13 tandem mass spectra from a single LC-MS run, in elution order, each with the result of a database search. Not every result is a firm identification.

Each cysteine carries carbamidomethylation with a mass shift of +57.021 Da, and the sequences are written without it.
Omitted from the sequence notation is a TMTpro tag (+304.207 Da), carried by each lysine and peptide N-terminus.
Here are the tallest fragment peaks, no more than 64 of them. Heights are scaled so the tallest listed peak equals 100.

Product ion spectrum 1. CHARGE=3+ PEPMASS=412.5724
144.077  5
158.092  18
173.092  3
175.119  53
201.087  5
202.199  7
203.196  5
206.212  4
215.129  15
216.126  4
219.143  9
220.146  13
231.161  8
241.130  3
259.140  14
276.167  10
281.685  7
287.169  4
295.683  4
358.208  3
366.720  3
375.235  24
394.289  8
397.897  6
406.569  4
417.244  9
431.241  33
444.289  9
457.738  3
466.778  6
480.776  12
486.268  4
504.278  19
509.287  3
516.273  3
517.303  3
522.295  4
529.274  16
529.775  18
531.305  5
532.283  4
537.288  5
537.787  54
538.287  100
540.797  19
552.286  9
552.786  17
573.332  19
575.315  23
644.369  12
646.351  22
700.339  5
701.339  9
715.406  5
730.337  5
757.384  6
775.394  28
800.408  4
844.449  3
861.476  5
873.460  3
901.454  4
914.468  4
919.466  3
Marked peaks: {"y1-NH3": 158.092, "int. EA-CO": 173.092, "y1": 175.119, "int. EA": 201.087, "b1^2": 231.161, "y2-NH3": 259.140, "y2": 276.167, "b2-NH3^2": 287.169, "b2^2": 295.683, "y3-NH3": 358.208, "b4^2": 366.720, "y3": 375.235, "prec-H2O^3": 406.569, "b5^2": 431.241, "b6^2": 480.776, "y4-H2O": 486.268, "y4": 504.278, "b7-H2O^2": 522.295, "b7^2": 531.305, "b2-NH3": 573.332, "y5": 575.315, "b3-NH3": 644.369, "y6": 646.351, "b4-NH3": 715.406, "y7-H2O": 757.384, "y7": 775.394, "b5-NH3": 844.449, "b5": 861.476}
Assignment: REAAEVTR - secure
PTMs: only the fixed ones | Bond coverage: 7 of 7

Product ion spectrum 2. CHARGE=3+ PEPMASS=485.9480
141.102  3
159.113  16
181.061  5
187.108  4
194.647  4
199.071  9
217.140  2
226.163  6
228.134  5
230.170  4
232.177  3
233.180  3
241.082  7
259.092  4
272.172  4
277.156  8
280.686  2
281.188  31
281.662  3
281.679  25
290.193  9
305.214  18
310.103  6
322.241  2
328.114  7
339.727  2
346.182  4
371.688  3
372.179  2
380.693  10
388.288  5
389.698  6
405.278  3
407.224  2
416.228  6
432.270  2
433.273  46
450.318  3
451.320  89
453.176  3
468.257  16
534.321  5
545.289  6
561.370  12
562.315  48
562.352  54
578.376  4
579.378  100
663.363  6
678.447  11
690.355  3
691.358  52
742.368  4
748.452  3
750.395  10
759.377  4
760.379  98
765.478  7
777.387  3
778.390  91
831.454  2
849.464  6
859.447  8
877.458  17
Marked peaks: {"int. SV-CO": 159.113, "int. SV": 187.108, "y1^2": 226.163, "int. VQ": 228.134, "int. EE-H2O": 241.082, "int. EE": 259.092, "y2-NH3^2": 281.679, "y2^2": 290.193, "tag ion": 305.214, "y3^2": 339.727, "a1": 405.278, "b1": 433.273, "y1": 451.320, "a2": 534.321, "b2-NH3": 545.289, "y2-H2O": 561.370, "b2": 562.315, "y2-NH3": 562.352, "y2": 579.378, "a3": 663.363, "y3": 678.447, "b3": 691.358, "y4-NH3": 748.452, "a4": 750.395, "b4-H2O": 760.379, "y4": 765.478, "b4": 778.390, "a5": 849.464, "b5-H2O": 859.447, "b5": 877.458}
Assignment: QEESVQK - secure
PTMs: only the fixed ones | Bond coverage: 6 of 6

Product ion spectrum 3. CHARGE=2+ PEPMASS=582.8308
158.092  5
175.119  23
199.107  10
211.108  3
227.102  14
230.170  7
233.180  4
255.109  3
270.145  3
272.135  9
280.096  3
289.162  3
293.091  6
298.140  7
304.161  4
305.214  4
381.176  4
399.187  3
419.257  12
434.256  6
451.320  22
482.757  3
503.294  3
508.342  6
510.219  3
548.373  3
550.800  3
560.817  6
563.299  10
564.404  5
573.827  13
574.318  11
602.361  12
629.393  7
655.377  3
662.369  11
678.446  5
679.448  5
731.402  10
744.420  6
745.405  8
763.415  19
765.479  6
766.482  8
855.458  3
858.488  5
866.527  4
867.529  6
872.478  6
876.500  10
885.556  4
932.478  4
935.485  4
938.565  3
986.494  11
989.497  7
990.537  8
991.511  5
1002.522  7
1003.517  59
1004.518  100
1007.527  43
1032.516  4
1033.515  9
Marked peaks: {"y1-NH3": 158.092, "y1": 175.119, "y2-NH3": 272.135, "y2": 289.162, "tag ion": 305.214, "b1": 434.256, "y4": 503.294, "b2": 563.299, "prec-H2O^2": 573.827, "prec-NH3^2": 574.318, "y5": 602.361, "b3": 662.369, "y6": 731.402, "b4-H2O": 745.405, "b4": 763.415, "b5-H2O": 858.488, "b5": 876.500, "b6": 990.537}
Assignment: EEVTINR - secure
PTMs: only the fixed ones | Bond coverage: 6 of 6

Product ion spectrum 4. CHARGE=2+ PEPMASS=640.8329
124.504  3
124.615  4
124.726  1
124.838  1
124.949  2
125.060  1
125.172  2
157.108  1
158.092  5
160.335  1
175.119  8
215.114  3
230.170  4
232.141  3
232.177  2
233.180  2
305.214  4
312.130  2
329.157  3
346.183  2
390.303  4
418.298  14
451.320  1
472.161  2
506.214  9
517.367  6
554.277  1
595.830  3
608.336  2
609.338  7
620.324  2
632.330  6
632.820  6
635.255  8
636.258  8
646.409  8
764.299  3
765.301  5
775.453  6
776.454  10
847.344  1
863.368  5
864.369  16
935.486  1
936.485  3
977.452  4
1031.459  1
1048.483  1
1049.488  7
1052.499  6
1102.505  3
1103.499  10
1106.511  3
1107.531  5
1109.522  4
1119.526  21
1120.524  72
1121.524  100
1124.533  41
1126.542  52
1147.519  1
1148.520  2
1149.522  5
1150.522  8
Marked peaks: {"y1-H2O": 157.108, "y1-NH3": 158.092, "y1": 175.119, "y2-NH3": 215.114, "y2": 232.141, "tag ion": 305.214, "y3-NH3": 329.157, "y3": 346.183, "a1": 390.303, "b1": 418.298, "y4": 506.214, "b2": 517.367, "y5": 635.255, "b3": 646.409, "y6": 764.299, "b4": 775.453, "y7": 863.368, "b5": 935.486}
Assignment: LVEECNGR - secure
PTMs: only the fixed ones | Bond coverage: 7 of 7

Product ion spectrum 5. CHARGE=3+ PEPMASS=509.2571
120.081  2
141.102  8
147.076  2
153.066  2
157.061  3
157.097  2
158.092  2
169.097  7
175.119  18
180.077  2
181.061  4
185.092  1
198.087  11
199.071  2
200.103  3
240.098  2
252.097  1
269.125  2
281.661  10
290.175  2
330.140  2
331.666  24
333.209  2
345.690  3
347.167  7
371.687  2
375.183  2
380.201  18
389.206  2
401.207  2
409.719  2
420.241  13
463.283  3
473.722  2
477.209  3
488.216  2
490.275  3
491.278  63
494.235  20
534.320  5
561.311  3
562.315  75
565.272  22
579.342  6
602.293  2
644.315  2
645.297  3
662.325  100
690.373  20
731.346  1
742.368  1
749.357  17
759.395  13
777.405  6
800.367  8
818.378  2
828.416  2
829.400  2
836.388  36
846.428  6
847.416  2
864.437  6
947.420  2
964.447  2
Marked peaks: {"imm(F)": 120.081, "int. PA-CO": 141.102, "int. SP-CO": 157.097, "y1-NH3": 158.092, "int. PA": 169.097, "y1": 175.119, "int. SP": 185.092, "int. AQ": 200.103, "y3-NH3": 330.140, "y6^2": 331.666, "y3": 347.167, "y7^2": 375.183, "b1": 420.241, "a2": 463.283, "y9-H2O^2": 473.722, "y4-NH3": 477.209, "int. PAFGD": 488.216, "b2": 491.278, "y4": 494.235, "a3": 534.320, "b3": 562.315, "y5": 565.272, "y6-H2O": 644.315, "y6-NH3": 645.297, "y6": 662.325, "b4": 690.373, "y7-H2O": 731.346, "y7": 749.357, "b5-H2O": 759.395, "b5": 777.405, "y8-H2O": 818.378, "y8": 836.388, "b6-H2O": 846.428, "b6-NH3": 847.416, "b6": 864.437, "y9-NH3": 947.420, "y9": 964.447}
Assignment: DAAQSSPAFGDR - secure
PTMs: only the fixed ones | Bond coverage: 10 of 11

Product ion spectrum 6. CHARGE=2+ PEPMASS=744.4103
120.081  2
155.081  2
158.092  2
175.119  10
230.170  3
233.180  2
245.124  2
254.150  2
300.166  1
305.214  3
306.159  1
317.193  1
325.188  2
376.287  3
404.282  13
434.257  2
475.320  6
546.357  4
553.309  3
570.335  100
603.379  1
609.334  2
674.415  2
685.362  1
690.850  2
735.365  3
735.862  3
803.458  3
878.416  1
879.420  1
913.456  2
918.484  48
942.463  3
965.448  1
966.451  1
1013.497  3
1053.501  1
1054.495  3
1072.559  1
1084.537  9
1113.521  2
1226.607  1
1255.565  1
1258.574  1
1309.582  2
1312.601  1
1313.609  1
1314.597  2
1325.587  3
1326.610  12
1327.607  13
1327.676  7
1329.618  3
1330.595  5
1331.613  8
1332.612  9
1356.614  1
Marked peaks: {"int. PG": 155.081, "y1-NH3": 158.092, "y1": 175.119, "int. PGV": 254.150, "y3-NH3": 300.166, "tag ion": 305.214, "y3": 317.193, "int. PGVA": 325.188, "a1": 376.287, "b1": 404.282, "b2": 475.320, "b3": 546.357, "y6-NH3": 553.309, "y6": 570.335, "b4": 603.379, "b5": 674.415, "y7": 685.362, "b6": 803.458, "b7": 918.484, "y10": 942.463, "y11": 1013.497, "b9": 1072.559, "y12": 1084.537}
Assignment: VAAGAEDPGVAAR - secure
PTMs: only the fixed ones | Bond coverage: 10 of 12
Further peaks fit a co-eluting peptide: ENSNESFISR [z=2] - y5 609.334, b5 878.416, b6 965.448, y9 1053.501

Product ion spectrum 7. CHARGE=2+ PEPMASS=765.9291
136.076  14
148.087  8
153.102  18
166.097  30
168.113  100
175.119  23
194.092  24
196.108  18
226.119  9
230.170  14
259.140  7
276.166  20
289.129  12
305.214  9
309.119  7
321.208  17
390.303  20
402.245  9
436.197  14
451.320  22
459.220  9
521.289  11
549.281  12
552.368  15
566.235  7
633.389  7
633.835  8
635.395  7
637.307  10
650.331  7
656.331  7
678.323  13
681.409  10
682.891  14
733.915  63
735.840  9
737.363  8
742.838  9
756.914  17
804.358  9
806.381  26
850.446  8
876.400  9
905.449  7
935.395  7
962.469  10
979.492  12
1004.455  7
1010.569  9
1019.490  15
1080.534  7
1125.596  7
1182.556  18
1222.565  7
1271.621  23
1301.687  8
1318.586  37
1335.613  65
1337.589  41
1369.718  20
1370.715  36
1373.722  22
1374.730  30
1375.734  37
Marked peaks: {"tag ion": 305.214, "y1": 451.320, "b2": 521.289, "y2": 552.368, "b3": 650.331, "y3": 681.409, "b4": 737.363, "b5": 850.446, "b6": 979.492, "y6": 1010.569, "b7": 1080.534, "y7": 1125.596}
Assignment: TDESIETK - probable
PTMs: only the fixed ones | Bond coverage: 7 of 7

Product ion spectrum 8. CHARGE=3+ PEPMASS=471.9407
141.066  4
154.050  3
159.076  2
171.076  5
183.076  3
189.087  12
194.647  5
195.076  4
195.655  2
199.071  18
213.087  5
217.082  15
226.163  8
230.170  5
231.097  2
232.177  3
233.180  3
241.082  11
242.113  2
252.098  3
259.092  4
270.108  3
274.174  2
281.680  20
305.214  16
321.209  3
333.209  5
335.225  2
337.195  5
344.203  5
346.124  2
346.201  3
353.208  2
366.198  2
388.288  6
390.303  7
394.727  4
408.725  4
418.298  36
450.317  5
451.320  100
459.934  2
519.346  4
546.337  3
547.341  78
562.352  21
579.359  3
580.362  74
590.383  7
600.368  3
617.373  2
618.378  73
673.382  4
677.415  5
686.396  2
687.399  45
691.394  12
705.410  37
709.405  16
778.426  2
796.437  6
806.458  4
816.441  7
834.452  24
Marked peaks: {"int. AS-H2O": 141.066, "int. AS": 159.076, "int. SE-CO": 189.087, "int. SE-H2O": 199.071, "int. SE": 217.082, "y1^2": 226.163, "int. EE-CO": 231.097, "int. EE-H2O": 241.082, "int. EE": 259.092, "y2-H2O^2": 281.680, "tag ion": 305.214, "int. SEE": 346.124, "y3-H2O^2": 346.201, "a1": 390.303, "b1": 418.298, "y1": 451.320, "a2": 519.346, "b2": 547.341, "y2-H2O": 562.352, "y2": 580.362, "a3": 590.383, "b3-H2O": 600.368, "b3": 618.378, "a4": 677.415, "b4-H2O": 687.399, "y3-H2O": 691.394, "b4": 705.410, "y3": 709.405, "y4-H2O": 778.426, "y4": 796.437, "a5": 806.458, "b5-H2O": 816.441, "b5": 834.452}
Assignment: LEASEEK - secure
PTMs: only the fixed ones | Bond coverage: 6 of 6

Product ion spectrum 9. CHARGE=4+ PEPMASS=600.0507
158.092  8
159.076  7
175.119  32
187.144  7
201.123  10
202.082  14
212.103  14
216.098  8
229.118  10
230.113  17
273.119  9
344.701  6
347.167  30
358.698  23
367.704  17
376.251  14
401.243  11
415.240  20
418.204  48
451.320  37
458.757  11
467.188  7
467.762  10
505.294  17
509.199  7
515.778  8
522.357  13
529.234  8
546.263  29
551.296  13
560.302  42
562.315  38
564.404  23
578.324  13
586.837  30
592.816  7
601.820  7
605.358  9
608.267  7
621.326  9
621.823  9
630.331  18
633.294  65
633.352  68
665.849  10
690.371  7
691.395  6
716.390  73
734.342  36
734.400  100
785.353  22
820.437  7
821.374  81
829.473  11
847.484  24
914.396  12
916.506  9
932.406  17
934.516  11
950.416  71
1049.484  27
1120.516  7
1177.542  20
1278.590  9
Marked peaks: {"y1-NH3": 158.092, "int. TG": 159.076, "y1": 175.119, "int. LS": 201.123, "int. SN": 202.082, "int. GAT-H2O": 212.103, "int. SQ": 216.098, "int. VE": 229.118, "int. GAT": 230.113, "y2-NH3": 273.119, "y3": 347.167, "b1": 376.251, "y4": 418.204, "b2": 505.294, "y5-NH3": 529.234, "y5": 546.263, "b3": 562.315, "a4": 605.358, "y6": 633.294, "b4": 633.352, "b5-H2O": 716.390, "y7": 734.342, "b5": 734.400, "y8": 821.374, "b6-H2O": 829.473, "b6": 847.484, "b7-H2O": 916.506, "y9-H2O": 932.406, "b7": 934.516, "y9": 950.416, "y10": 1049.484, "y11": 1120.516, "y12": 1177.542, "y13": 1278.590}
Assignment: AEGATLSNATGAVESTSQAGDR - secure
PTMs: only the fixed ones | Bond coverage: 19 of 21

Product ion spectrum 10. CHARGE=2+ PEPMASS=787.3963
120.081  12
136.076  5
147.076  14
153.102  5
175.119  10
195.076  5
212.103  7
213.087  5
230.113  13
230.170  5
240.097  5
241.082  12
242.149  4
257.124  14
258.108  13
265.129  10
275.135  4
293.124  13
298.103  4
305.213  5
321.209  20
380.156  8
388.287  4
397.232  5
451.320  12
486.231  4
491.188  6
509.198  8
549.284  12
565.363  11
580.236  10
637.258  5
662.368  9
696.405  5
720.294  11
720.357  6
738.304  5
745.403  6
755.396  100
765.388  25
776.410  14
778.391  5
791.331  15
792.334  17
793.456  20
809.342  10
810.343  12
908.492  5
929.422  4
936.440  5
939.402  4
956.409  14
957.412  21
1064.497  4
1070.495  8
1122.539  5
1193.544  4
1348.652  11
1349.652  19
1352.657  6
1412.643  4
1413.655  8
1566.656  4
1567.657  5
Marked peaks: {"imm(Y)": 136.076, "y1": 175.119, "tag ion": 305.213, "b4-CH4SO": 745.403, "prec-CH4SO^2": 755.396, "y6": 765.388, "prec-H2O^2": 778.391, "y9": 1122.539}
Assignment: M[Oxidation]LEDGYEQLR - probable
PTMs: oxidation on M1 | Bond coverage: 3 of 9

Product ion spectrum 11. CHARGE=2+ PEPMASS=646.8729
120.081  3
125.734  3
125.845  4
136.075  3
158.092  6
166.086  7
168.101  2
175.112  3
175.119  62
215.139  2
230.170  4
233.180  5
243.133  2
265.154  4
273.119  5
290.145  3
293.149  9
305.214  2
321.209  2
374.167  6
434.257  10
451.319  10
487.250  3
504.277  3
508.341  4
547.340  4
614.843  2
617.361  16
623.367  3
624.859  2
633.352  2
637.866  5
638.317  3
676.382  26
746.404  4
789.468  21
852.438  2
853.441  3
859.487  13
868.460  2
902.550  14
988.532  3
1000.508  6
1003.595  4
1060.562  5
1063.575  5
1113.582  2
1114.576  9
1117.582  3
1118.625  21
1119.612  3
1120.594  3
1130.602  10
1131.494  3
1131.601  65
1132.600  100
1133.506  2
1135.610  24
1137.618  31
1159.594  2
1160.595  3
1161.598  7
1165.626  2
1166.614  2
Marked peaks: {"y1-NH3": 158.092, "y1": 175.119, "tag ion": 305.214, "y3-NH3": 374.167, "y4-NH3": 487.250, "y4": 504.277, "b2": 547.340, "y5": 617.361, "prec-H2O^2": 637.866, "b3": 676.382, "y6": 746.404, "b4": 789.468, "b5": 902.550, "b7": 1118.625}
Assignment: LEELLSER - favoured / ELELLSER - outside chance
The peaks leave doubt about the order of one residue pair.

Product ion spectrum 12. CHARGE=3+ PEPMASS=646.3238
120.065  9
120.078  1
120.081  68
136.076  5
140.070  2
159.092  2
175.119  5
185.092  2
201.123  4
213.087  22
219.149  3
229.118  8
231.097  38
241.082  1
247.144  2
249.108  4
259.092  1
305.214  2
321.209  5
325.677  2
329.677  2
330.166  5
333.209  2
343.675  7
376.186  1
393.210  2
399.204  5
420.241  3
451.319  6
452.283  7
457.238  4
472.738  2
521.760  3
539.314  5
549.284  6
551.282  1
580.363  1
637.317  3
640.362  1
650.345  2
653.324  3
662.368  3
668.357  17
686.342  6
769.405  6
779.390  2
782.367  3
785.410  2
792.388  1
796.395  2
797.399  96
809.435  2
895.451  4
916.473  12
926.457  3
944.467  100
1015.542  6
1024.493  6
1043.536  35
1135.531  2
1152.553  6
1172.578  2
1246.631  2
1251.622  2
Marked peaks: {"imm(Y)": 136.076, "y1": 175.119, "tag ion": 305.214, "b3^2": 343.675, "b4^2": 393.210, "b1": 420.241, "b5^2": 457.238, "b6^2": 521.760, "b2": 549.284, "y5": 653.324, "b3": 686.342, "y6": 782.367, "b4": 785.410, "y7": 895.451, "y8": 1024.493, "y9-NH3": 1135.531, "y9": 1152.553, "y10": 1251.622}
Assignment: DEHVQELESYIDR - probable
PTMs: only the fixed ones | Bond coverage: 9 of 12

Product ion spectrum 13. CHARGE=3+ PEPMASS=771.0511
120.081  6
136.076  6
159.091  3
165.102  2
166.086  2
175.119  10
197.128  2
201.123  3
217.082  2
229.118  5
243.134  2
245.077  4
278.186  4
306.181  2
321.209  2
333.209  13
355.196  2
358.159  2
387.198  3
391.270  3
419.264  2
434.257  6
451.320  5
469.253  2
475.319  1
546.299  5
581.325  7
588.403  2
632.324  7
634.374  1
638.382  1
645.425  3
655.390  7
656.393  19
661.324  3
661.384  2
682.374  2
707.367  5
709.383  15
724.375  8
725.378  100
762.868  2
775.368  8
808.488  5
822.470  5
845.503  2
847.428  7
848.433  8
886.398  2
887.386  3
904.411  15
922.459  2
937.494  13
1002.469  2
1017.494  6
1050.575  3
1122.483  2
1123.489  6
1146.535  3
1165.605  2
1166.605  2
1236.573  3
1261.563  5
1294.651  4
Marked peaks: {"imm(F)": 120.081, "y1": 175.119, "int. LDE": 358.159, "b1": 434.257, "y5": 546.299, "b2": 581.325, "y6": 661.324, "b3": 709.383, "y7": 775.368, "b4": 822.470, "y8-H2O": 886.398, "y8-NH3": 887.386, "y8": 904.411, "b5": 937.494, "y9": 1017.494, "b6": 1050.575, "y10": 1146.535, "b7": 1165.605, "b7 iso1": 1166.605, "y11": 1261.563, "b8": 1294.651}
Assignment: EFQLDLDEIENDNGTVR - secure
PTMs: only the fixed ones | Bond coverage: 13 of 16

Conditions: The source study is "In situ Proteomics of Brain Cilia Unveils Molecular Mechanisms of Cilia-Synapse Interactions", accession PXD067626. The sample comes from Mus musculus. Sample conditions: extract: streptavidin-enriched biotinylated proteins; fraction: fraction 2. The digestion used trypsin. Fragmentation was done with HCD.